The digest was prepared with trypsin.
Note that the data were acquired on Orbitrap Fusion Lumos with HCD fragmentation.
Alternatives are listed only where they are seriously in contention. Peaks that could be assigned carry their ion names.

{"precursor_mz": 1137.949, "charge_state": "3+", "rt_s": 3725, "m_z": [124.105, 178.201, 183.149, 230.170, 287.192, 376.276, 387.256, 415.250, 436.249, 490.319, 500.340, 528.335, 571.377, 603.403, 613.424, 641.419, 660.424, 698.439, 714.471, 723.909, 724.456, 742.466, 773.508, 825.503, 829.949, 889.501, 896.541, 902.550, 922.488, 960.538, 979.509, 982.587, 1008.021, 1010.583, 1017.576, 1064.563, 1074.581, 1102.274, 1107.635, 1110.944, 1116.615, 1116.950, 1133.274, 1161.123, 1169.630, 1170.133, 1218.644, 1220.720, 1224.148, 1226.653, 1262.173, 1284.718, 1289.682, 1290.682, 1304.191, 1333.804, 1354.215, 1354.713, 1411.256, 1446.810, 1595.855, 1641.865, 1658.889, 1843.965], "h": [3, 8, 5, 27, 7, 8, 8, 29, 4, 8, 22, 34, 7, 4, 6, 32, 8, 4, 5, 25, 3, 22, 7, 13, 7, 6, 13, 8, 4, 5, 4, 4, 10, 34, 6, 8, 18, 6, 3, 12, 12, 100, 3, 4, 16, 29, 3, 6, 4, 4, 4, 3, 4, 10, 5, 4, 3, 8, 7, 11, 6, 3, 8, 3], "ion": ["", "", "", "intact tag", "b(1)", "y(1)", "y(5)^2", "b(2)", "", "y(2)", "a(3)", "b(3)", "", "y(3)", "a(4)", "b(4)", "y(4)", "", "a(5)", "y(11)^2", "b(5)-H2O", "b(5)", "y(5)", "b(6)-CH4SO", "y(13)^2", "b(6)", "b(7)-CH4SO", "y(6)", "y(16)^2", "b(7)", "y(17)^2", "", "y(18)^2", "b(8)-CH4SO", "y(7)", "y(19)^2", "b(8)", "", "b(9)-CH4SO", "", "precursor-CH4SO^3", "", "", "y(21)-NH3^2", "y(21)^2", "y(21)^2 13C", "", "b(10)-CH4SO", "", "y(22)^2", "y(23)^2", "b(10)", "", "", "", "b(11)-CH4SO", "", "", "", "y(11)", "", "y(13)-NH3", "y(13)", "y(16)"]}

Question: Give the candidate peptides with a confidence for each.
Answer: [TMT6plex]-GQILTM[Oxidation]ANPIIGNGGAPDTTARDELGLNK[TMT6plex]
Certainty: firm, 99%

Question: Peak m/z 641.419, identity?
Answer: m/z 641.419, ion b(4), the first 4 residues (GQIL), charge 1+.

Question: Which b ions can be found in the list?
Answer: b1, b2, b3, b4, b5, b6, b7, b8 and b10.